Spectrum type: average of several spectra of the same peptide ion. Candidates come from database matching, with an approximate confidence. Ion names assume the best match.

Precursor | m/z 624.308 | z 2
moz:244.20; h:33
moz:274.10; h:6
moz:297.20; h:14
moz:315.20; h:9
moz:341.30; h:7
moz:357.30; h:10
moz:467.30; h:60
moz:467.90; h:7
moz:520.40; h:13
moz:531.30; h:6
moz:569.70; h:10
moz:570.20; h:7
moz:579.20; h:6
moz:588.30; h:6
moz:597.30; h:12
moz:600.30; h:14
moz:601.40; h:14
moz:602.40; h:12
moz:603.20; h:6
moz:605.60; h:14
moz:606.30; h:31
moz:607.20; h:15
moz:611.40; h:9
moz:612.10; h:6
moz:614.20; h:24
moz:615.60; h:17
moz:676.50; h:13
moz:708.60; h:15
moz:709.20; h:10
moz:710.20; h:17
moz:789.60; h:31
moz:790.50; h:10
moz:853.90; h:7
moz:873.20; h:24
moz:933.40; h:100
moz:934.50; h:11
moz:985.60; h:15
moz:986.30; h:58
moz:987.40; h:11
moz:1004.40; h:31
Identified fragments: 244.20 y2 +PK | 357.30 y3 +I | 520.40 y4 +Y | 676.50 y6 +GV | 933.40 y8 +PC(cam) | 467.30 y8²⁺ | 531.30 y9²⁺ +Q | 315.20 b3 +EGQ | 1004.40 b9 | 297.20 b3-H2O | 611.40 b6-H2O | 612.10 b6-NH3 | 710.20 b7-H2O | 615.60 p-H2O²⁺ | 934.50 y8 iso1
Call: EGQPC(cam)GVYIPK, secure, 99%
Monoisotopic mass: 1246.6016 Da
Explained intensity: 48%
Source protein: Insulin-like growth factor-binding protein 6 (Igfbp6, P35572)
Protein's organism: Rattus norvegicus
Order not fixed by the main ion series: E1-G2, P4-C5, G6-V7, P10-K11

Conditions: Sample species: Rattus norvegicus. Acquired with CID fragmentation. Expect fragment mass errors of up to 0.5 m/z.